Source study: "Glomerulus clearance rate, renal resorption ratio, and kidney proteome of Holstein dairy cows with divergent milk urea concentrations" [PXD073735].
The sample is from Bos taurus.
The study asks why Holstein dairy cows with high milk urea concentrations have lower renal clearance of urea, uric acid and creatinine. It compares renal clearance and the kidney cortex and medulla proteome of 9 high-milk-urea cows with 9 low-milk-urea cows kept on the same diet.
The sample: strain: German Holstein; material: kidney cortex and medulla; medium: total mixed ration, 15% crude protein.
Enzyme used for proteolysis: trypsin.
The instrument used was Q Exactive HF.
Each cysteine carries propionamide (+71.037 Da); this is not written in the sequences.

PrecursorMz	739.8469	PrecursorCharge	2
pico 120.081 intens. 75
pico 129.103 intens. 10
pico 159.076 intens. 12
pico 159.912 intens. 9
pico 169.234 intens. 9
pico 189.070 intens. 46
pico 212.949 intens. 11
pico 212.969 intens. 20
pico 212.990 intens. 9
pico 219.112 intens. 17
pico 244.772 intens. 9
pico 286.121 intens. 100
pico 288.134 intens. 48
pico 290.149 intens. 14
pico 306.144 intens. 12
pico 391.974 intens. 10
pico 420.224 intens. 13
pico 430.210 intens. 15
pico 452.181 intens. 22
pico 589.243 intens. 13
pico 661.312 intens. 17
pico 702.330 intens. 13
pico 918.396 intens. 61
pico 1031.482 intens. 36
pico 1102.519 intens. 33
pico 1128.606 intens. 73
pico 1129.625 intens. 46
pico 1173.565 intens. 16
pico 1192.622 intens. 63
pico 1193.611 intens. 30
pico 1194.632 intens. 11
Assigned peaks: y4 at 589.243, y5 +L at 702.330, y7 +SE at 918.396, y8 +L at 1031.482, y9 +A at 1102.519, y10 +A at 1173.565, b2 +GT at 159.076, b3 +F at 306.144, y1-H2O at 129.103, b3-H2O at 288.134, b5-H2O at 430.210, internal FAA at 290.149, imm(F) at 120.081
Interpretation: GTFAALSELH(+15.99)CDK (confidence 40%)
Neutral mass: 1477.679 Da